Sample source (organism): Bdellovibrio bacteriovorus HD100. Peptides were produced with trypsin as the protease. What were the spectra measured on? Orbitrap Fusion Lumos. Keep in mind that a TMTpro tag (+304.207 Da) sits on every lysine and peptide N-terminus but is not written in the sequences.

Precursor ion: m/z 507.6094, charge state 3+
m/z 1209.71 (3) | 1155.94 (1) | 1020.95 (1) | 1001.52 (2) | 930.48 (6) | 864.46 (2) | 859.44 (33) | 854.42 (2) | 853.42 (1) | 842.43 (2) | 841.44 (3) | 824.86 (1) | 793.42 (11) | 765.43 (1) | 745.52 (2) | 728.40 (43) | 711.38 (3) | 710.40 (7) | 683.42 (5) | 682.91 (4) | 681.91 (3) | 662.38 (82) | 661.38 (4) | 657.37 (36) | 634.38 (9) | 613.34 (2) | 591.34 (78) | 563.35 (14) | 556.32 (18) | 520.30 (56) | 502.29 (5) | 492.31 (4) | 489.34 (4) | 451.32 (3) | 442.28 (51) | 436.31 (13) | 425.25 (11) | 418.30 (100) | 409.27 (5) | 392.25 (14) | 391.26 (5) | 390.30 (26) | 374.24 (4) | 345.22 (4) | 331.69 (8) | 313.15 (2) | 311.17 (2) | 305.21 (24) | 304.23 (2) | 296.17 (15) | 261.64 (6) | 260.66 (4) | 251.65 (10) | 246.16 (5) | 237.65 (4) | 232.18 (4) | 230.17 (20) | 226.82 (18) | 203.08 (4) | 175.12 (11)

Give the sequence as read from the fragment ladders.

The neutral mass is 1519.806 Da for the 3+ precursor at m/z 507.6094.

y series, C-terminal end first, starting from the mass of water plus a proton (19.018):
y1 175.12: +156.10 = R
y2 246.16: +71.04 = A
y3 345.22: +99.06 = V
y4 442.28: +97.06 = P
y5 556.32: +114.04 = N
y6 657.37: +101.05 = T
y7 728.40: +71.03 = A
y8 859.44: +131.04 = M
y9 930.48: +71.04 = A
y10 1001.52: +71.04 = A
The last y ion falls 519.29 short of MH+, which corresponds to a gap that could be N + T, or Q + S, after taking off the terminal +304.21

Stepping through the b ions from the N-terminus, beginning from a proton (1.007):
b1 392.25: +391.24 = S with the terminal +304.21
b2 520.30: +128.05 = Q
b3 591.34: +71.04 = A
b4 662.38: +71.04 = A
b5 793.42: +131.04 = M
b6 864.46: +71.04 = A

For the matched peptide, SQAAMATNPVAR, the calculated mass is 1519.810 Da.

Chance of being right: 99%
Fragment matches:
  175.12 y1
  246.16 y2
  345.22 y3
  442.28 y4
  556.32 y5
  657.37 y6
  728.40 y7
  859.44 y8
  930.48 y9
  1001.52 y10
  392.25 b1
  520.30 b2
  591.34 b3
  662.38 b4
  793.42 b5
  864.46 b6
  425.25 y4-NH3
  710.40 y7-H2O
  711.38 y7-NH3
  841.44 y8-H2O
  842.43 y8-NH3
  502.29 b2-H2O
  492.31 a2
  563.35 a3
  634.38 a4
  765.43 a5
  203.08 internal-AM
  311.17 internal-NPV
  313.15 internal-TNP
  305.21 intact tag